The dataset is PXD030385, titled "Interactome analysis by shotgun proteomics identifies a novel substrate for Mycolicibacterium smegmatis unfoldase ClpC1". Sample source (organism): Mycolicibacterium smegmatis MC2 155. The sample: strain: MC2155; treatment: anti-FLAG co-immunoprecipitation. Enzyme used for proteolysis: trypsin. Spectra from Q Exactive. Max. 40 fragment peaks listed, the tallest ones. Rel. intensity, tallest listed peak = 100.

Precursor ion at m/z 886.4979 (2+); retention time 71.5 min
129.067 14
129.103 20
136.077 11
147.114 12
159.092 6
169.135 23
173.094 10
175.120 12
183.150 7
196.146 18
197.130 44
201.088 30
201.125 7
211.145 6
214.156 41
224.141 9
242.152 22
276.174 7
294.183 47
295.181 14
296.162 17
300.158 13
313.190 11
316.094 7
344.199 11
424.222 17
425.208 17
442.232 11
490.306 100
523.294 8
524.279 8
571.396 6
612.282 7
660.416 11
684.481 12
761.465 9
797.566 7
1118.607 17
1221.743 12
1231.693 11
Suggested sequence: QIAEVLGNWTGIPVFK, confident, 99%
Elemental formula: C84H130N20O22 | Calculated monoisotopic mass: 1770.9669 Da | Precursor mass error: +8.1 ppm | Matched intensity: 83% | Bonds covered: 10 of 15 | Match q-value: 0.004 | Source protein: ATP-dependent Clp protease ATP-binding subunit ClpC1 (clpC1, A0R574) | Protein positions: 483-498 | Observed mass: 1770.981 Da | Cleavage: one end was not made by the enzyme | Order not fixed by the main ion series: Q1-I2, G7-W9, G11-I12, P13-V14
Fragment assignments: 147.114: y1, 294.183: y2, 490.306: y4, 660.416: y6, 761.465: y7, 1118.607: y10, 1231.693: y11, 242.152: b2, 313.190: b3, 442.232: b4, 129.103: y1-H2O, 276.174: y2-H2O, 224.141: b2-H2O, 295.181: b3-H2O, 296.162: b3-NH3, 424.222: b4-H2O, 425.208: b4-NH3, 523.294: b5-H2O, 524.279: b5-NH3, 214.156: a2, 169.135: internal-PV-CO, 173.094: internal-AE-CO, 183.150: internal-IP-CO, 197.130: internal-PV, 201.088: internal-AE, 211.145: internal-IP, 300.158: internal-AEV, 344.199: internal-PVF, 159.092: imm(W)